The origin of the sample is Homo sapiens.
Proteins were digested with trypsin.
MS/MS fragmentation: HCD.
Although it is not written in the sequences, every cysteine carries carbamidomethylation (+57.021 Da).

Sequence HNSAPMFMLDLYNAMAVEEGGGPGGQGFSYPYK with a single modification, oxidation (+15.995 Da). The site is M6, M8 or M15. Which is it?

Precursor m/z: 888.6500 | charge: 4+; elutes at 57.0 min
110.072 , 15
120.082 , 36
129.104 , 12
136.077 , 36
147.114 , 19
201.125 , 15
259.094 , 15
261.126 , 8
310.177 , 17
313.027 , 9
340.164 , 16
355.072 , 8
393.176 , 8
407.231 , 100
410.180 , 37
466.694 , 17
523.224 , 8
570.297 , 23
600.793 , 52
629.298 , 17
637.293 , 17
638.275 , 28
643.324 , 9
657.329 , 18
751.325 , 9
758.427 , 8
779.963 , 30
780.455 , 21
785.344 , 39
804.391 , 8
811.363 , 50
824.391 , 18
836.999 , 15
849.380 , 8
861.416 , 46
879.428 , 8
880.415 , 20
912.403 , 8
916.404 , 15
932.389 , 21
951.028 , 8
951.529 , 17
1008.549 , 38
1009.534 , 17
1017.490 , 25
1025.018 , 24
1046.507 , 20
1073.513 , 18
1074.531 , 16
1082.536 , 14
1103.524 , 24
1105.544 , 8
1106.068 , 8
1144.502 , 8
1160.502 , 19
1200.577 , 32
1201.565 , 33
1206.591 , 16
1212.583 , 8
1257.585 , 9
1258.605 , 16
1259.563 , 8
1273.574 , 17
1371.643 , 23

The modification resides on M8; written in full, HNSAPMFM(+15.99)LDLYNAMAVEEGGGPGGQGFSYPYK. b7++ at 393.176, b6 at 638.275 and b7 at 785.344: consistent with M8, not with M6. b14++ at 811.363, b8 at 932.389 and b10 at 1160.502 can be explained by M8 but not by M15.

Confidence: almost certain, 99%
Assignments: 147.114 [y1] | 310.177 [y2] | 407.231 [y3] | 570.297 [y4] | 657.329 [y5] | 804.391 [y6] | 861.416 [y7] | 1046.507 [y9] | 1103.524 [y10] | 1200.577 [y11] | 600.793 [y11++] | 1257.585 [y12] | 629.298 [y12++] | 1371.643 [y14] | 410.180 [b4] | 638.275 [b6] | 785.344 [b7] | 393.176 [b7++] | 932.389 [b8] | 466.694 [b8++] | 1160.502 [b10] | 1273.574 [b11] | 637.293 [b11++] | 811.363 [b14++] | 912.403 [b16++] | 129.104 [y1-H2O] | 259.094 [int EE] | 261.126 [int M(+15.99)L] | 340.164 [int PGGQ] | 523.224 [int FM(+15.99)LD] | 751.325 [int PMFM(+15.99)LD] | 110.072 [imm. H] | 120.082 [imm. F] | 136.077 [imm. Y]